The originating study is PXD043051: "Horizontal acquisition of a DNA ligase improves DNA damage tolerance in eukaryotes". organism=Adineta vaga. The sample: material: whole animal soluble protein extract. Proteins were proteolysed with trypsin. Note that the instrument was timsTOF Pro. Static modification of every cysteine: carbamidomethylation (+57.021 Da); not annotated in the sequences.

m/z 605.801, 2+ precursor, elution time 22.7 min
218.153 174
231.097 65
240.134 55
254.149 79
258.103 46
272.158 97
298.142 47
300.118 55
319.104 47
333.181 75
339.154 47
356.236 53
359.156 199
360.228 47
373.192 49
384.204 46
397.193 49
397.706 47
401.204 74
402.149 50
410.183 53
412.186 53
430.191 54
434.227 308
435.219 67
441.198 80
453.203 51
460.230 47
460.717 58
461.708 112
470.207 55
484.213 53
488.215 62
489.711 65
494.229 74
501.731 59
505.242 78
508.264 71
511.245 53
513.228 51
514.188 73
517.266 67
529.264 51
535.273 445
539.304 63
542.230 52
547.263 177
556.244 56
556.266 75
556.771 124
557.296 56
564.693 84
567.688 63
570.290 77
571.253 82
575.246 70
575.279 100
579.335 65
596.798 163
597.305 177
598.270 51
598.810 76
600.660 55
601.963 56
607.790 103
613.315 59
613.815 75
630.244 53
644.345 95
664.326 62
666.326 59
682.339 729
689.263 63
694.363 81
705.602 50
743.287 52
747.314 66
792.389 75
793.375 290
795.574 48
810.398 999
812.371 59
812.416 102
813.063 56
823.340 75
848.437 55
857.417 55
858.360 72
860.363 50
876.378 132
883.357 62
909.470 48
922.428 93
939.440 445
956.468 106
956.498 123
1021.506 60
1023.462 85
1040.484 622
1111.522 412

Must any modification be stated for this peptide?
Modifications to report: none.

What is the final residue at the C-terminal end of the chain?
Lysine, i.e. K.

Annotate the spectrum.
  218.153 y2
  231.097 internal TE
  254.149 b3-H2O
  272.158 b3
  333.181 y3
  359.156 internal TEQ
  397.193 y7-NH3^2+
  401.204 b4
  430.191 internal ATEQ
  434.227 y4
  461.708 y8-NH3^2+
  511.245 b5-H2O
  517.266 y5-H2O
  529.264 b5
  535.273 y5
  547.263 y10-H2O^2+
  556.266 y10^2+
  596.798 parent-H2O^2+
  597.305 parent-H2O^2+ 13C
  664.326 y6-H2O
  682.339 y6
  792.389 y7-H2O
  793.375 y7-NH3
  810.398 y7
  922.428 y8-NH3
  939.440 y8
  1023.462 y9-NH3
  1040.484 y9
  1111.522 y10

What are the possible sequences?
VATEQFTTDAK
Conf.: confident

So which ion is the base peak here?
Peak at m/z 810.398, assigned y7: the last 7 residues (QFTTDAK), charge 1+.